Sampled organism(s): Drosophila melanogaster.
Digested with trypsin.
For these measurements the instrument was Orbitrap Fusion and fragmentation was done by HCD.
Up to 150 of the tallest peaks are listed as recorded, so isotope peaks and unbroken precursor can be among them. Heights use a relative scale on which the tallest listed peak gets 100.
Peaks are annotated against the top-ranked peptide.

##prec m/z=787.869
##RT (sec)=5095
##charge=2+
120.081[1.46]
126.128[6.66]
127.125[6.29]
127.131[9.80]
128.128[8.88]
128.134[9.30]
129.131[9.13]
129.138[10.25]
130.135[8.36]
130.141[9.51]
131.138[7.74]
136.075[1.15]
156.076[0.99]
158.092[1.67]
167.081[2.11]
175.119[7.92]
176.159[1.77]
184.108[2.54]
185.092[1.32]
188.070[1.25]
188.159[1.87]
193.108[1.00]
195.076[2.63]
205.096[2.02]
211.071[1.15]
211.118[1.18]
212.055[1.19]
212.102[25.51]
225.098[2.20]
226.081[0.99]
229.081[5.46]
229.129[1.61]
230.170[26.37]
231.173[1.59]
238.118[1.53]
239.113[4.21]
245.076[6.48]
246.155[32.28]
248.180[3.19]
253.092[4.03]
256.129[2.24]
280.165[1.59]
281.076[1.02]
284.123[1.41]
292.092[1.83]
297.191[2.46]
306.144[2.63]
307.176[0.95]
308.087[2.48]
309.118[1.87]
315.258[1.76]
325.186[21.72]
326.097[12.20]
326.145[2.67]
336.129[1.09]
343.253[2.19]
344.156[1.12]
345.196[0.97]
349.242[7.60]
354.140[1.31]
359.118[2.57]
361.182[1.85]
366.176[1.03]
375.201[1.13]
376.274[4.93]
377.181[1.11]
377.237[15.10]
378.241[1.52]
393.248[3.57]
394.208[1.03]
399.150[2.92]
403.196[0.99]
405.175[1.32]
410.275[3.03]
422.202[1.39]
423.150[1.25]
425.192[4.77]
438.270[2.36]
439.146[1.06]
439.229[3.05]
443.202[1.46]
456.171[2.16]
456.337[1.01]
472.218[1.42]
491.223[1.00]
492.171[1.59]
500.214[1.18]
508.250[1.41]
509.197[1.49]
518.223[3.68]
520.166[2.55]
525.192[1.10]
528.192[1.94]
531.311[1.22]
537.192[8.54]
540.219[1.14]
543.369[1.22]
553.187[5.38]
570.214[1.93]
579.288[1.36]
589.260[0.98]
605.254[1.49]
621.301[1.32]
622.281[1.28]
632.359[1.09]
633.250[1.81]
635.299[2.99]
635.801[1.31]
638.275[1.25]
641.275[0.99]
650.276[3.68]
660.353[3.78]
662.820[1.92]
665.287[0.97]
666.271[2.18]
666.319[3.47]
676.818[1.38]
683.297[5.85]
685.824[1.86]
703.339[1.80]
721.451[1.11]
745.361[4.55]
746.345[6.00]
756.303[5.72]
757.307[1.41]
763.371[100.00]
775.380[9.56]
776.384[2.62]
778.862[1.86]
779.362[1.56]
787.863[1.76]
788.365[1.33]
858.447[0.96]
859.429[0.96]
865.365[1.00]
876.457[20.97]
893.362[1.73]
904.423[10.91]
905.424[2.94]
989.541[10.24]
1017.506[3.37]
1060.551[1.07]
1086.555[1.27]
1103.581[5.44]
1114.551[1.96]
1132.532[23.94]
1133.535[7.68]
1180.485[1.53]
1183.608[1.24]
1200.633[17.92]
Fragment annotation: 120.081 = Imm-F | 126.128 = reporter ion | 127.125 = reporter ion | 127.131 = reporter ion | 128.128 = reporter ion | 128.134 = reporter ion | 129.131 = reporter ion | 129.138 = reporter ion | 130.135 = reporter ion | 130.141 = reporter ion | 131.138 = reporter ion | 205.096 = y1 | 230.170 = whole tag | 231.173 = whole tag iso1 | 306.144 = y2 | 349.242 = a1 | 377.237 = b1 | 378.241 = b1 iso1 | 425.192 = y3-H2O | 443.202 = y3 | 531.311 = b3 | 540.219 = y4-H2O | 632.359 = a4 | 635.299 = b9++ | 635.801 = b9++ iso1 | 660.353 = b4 | 676.818 = b10-H2O++ | 685.824 = b10++ | 775.380 = b5 | 776.384 = b5 iso1 | 778.862 = p-H2O++ | 779.362 = p-H2O++ iso1 | 787.863 = p++ | 788.365 = p++ iso1 | 904.423 = b6 | 905.424 = b6 iso1 | 1017.506 = b7 | 1132.532 = b8 | 1133.535 = b8 iso1 | 1180.485 = y10-H2O
Leading candidate: (tmt)-FPGEDELDHTW (confident, 99%)
Modifications: a TMT 6/10/11-plex tag on the N-terminus
Monoisotopic mass: 1573.7252 Da
Backbone bonds with an ion: 9 of 10
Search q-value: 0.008
Protein match: GEO08281p1 (Dmel\CG8066, Q9VFI3)
Location: 94-104
Organism: Drosophila melanogaster
Stretches of unproven order: P2-G3